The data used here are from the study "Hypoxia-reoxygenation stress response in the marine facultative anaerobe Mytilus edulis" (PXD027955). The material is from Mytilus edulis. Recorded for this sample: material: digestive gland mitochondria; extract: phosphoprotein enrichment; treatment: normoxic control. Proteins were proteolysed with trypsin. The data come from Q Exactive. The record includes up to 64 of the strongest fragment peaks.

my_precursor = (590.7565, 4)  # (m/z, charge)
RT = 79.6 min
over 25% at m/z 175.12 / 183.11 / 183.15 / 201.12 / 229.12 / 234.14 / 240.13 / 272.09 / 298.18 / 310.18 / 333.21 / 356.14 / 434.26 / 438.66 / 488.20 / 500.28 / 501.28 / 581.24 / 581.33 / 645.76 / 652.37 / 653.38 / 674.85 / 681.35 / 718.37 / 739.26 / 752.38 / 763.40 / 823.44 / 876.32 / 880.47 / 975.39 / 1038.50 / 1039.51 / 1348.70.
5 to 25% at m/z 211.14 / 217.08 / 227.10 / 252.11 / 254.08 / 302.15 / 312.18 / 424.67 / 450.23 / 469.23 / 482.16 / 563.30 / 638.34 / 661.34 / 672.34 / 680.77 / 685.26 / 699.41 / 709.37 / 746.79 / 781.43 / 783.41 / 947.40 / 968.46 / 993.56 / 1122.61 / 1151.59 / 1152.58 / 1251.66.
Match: HNDDEQHVWESDSEAFTVSK
Posterior probability: 0.99
Calculated mass: 2358.9989 Da; Precursor error: -0.8 ppm; Bonds covered: 13 of 19; Precursor neutral mass: 2358.997 Da; Stretches of unproven order: H1-N2, E5-Q6, S11-D12, S13-E14, S19-K20
Fragment assignments:
- y2, 234.14
- b2, 252.11
- y3, 333.21
- y4, 434.26
- b7++, 438.66
- b4, 482.16
- b8++, 488.20
- b9++, 581.24
- y5, 581.33
- b10++, 645.76
- y6, 652.37
- b11-NH3++, 680.77
- b6, 739.26
- b12++, 746.79
- y7-H2O, 763.40
- b7, 876.32
- a8, 947.40
- b8, 975.39